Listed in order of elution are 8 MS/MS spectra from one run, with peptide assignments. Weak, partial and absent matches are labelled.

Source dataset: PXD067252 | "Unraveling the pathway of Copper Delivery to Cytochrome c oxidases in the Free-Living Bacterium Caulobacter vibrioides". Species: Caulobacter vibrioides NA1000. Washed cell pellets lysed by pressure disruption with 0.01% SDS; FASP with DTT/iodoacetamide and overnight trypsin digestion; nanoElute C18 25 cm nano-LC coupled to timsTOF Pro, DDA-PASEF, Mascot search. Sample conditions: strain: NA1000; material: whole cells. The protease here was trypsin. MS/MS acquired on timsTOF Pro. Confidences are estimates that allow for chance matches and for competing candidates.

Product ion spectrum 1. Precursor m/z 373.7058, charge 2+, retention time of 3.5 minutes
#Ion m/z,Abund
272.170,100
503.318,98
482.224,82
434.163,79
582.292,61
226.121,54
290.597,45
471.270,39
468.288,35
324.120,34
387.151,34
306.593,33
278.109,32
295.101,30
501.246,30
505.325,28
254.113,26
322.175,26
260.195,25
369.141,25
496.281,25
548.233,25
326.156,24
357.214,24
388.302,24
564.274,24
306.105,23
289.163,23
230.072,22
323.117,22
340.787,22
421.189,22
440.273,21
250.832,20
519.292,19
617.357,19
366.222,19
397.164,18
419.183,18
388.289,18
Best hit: none found

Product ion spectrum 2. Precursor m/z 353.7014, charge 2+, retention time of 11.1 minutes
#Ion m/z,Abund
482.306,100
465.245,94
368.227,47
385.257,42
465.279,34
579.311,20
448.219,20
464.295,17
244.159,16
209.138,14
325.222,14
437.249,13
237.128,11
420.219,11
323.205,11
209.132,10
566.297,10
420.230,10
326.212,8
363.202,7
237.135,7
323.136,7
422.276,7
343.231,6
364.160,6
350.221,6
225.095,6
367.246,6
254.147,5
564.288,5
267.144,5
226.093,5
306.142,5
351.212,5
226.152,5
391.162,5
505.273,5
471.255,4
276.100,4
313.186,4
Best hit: no peptide assigned

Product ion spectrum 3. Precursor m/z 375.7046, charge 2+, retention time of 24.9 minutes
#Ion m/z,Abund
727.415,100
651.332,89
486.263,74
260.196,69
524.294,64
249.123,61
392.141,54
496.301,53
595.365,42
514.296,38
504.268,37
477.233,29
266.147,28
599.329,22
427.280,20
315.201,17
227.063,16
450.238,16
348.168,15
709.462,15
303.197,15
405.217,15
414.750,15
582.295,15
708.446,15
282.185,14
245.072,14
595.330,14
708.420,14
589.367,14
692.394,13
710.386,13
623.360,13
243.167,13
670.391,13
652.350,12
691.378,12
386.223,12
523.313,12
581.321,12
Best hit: no reliable match

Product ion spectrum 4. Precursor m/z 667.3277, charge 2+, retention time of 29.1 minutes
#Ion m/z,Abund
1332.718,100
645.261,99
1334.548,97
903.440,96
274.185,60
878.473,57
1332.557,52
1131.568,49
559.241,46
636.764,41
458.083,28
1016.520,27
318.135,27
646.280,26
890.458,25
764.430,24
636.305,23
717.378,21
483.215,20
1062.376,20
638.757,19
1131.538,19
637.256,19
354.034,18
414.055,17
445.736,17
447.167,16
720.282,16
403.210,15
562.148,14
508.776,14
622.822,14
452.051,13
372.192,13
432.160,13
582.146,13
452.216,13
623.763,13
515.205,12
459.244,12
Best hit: none found

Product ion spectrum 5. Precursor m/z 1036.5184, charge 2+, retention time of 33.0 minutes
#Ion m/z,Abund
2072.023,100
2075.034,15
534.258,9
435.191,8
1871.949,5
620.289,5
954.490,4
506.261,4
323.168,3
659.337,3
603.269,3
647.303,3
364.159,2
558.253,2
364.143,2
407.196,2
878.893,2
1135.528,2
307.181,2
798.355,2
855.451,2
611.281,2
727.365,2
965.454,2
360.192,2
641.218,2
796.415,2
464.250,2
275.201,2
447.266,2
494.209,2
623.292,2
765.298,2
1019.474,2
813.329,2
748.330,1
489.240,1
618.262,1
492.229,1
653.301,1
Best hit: not identified

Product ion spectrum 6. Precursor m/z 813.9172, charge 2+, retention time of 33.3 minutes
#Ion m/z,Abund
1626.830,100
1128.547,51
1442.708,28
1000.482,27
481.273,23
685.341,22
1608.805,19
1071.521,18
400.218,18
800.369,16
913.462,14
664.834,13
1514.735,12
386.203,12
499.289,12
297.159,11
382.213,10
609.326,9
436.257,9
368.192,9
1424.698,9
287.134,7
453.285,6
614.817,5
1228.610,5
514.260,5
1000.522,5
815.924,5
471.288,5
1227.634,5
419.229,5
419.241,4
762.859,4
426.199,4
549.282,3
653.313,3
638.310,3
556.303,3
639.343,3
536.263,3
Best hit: unknown

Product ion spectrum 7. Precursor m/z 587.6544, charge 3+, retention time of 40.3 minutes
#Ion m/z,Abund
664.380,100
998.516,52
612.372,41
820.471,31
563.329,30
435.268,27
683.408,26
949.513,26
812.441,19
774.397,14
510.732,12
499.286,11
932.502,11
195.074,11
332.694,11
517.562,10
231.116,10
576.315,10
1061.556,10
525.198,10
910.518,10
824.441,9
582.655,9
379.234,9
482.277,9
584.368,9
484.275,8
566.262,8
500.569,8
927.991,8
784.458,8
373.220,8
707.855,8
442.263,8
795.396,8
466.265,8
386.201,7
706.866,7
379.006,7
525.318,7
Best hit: none found

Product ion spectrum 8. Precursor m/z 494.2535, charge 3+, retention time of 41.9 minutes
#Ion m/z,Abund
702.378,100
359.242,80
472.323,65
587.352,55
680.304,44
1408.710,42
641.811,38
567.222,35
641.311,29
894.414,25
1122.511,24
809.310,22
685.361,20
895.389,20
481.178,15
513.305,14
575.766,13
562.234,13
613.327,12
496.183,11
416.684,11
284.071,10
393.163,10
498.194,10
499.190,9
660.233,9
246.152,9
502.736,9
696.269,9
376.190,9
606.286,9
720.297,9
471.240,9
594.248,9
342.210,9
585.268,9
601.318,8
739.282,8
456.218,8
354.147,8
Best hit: unassigned